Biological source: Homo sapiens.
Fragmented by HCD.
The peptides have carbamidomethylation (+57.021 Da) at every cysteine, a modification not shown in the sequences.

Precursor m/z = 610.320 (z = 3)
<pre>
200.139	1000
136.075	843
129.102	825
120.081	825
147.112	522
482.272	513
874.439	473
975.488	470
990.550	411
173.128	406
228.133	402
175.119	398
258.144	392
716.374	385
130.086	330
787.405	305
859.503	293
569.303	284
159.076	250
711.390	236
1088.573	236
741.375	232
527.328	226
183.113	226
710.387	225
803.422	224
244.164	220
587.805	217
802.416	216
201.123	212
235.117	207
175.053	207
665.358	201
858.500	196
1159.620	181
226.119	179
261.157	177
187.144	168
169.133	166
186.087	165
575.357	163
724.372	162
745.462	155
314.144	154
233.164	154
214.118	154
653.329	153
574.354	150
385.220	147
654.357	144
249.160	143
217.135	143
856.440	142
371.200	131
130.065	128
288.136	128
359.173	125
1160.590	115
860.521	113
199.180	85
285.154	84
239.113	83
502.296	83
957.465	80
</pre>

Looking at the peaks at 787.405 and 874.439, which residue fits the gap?
A difference of 87.034 is observed; it matches serine (S), residue mass 87.032.

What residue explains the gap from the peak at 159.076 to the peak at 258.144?
The step is 99.068; valine (V) has residue mass 99.068 and matches it.

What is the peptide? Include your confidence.
TGVVNAQALTSAFSPHTK
Probability: 0.99
Other possibilities: none

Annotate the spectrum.
  120.08 Imm-F
  129.10 y1-H2O
  130.09 y1-NH3
  147.11 y1
  159.08 b2
  258.14 b3
  285.15 y5^2+
  314.14 int(NAQ)
  385.22 y3
  482.27 y4
  569.30 y5
  653.33 b7-NH3
  716.37 y6
  787.41 y7
  856.44 y8-H2O
  874.44 y8
  957.47 y9-H2O
  975.49 y9
  1088.57 y10
  1159.62 y11

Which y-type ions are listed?
y1, y3, y4, y5, y6, y7, y8, y9, y10 and y11.

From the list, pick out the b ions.
b2 and b3.

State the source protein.
D-3-phosphoglycerate dehydrogenase (PHGDH, O43175), residues 313 to 330.